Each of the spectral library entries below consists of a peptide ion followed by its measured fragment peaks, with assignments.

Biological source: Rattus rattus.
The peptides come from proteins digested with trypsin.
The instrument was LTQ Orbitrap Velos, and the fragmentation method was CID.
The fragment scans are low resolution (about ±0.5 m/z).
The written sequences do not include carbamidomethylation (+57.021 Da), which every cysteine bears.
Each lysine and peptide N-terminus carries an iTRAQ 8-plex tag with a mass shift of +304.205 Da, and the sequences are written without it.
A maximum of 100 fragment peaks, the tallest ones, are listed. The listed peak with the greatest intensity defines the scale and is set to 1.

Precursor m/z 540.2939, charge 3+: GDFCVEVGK
201.20:0.014
219.26:0.011
229.19:0.025
254.86:0.011
304.43:0.043 "y3++"
305.39:0.015
347.48:0.011
359.91:0.019
368.89:0.014
389.33:0.010
392.89:0.033 "b4++"
396.94:0.104
418.52:0.017
442.45:0.105 "b5++"
451.44:0.119 "y1"
452.44:0.017 "y1 iso1"
477.35:0.020 "b2"
498.08:0.012
505.04:0.018
507.04:0.296 "b6++"
508.54:1.000 "y2"
509.38:0.092 "y2 iso1"
547.43:0.010
556.48:0.162 "b7++"
557.31:0.012
585.01:0.084 "b8++"
607.49:0.143 "y3"
608.47:0.031 "y3 iso1"
624.38:0.026 "b3"
658.08:0.045
693.37:0.038
694.48:0.011
700.17:0.019
700.90:0.021
701.52:0.018
736.55:0.069 "y4"
737.55:0.018 "y4 iso1"
784.46:0.109 "b4"
785.45:0.027 "b4 iso1"
883.54:0.075 "b5"
884.53:0.022 "b5 iso1"
967.52:0.021
1011.74:0.014
1012.56:0.167 "b6"
1013.53:0.070 "b6 iso1"
1014.55:0.010
Assignment confidence: secure, 99%